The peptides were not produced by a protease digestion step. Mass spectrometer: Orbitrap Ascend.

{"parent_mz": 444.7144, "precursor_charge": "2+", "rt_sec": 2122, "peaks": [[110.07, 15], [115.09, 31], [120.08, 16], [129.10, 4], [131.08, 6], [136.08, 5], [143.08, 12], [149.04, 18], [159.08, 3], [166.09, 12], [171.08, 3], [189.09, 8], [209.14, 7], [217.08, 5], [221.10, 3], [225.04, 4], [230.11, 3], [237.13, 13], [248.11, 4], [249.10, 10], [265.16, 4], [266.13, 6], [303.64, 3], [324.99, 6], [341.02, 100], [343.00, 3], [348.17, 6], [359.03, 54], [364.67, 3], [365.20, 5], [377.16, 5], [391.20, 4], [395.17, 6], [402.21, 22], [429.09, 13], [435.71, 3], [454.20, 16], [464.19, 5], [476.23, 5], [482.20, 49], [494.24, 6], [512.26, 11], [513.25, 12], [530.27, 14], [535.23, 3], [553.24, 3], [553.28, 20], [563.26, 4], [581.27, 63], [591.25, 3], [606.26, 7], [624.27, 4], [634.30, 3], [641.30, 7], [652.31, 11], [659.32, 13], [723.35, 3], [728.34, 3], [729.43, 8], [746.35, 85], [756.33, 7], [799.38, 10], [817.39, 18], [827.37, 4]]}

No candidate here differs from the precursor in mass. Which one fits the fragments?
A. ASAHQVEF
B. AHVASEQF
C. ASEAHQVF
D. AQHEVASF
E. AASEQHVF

E, AASEQHVF. The counts of b and y ions that match are 6 for A, 3 for B, 7 for C, 3 for D and 11 for E.

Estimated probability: 99%
Explained peaks: 746.35 is y6 | 482.20 is SEQH internal | 115.09 is a2 | 402.21 is y3 | 817.39 is y7 | 120.08 is imm F | 110.07 is imm H | 530.27 is y4 | 659.32 is y5 | 513.25 is y4-NH3 | 143.08 is b2 | 166.09 is y1 | 512.26 is y4-H2O | 799.38 is y7-H2O | 606.26 is b6-H2O | 641.30 is y5-H2O | 395.17 is EQH internal | 494.24 is EQHV internal | 377.16 is EQH-H2O internal | 624.27 is b6 | 265.16 is y2 | 728.34 is y6-H2O | 230.11 is b3 | 723.35 is b7 | 364.67 is y6-H2O++ | 435.71 is precursor-H2O++ | 303.64 is b6-H2O++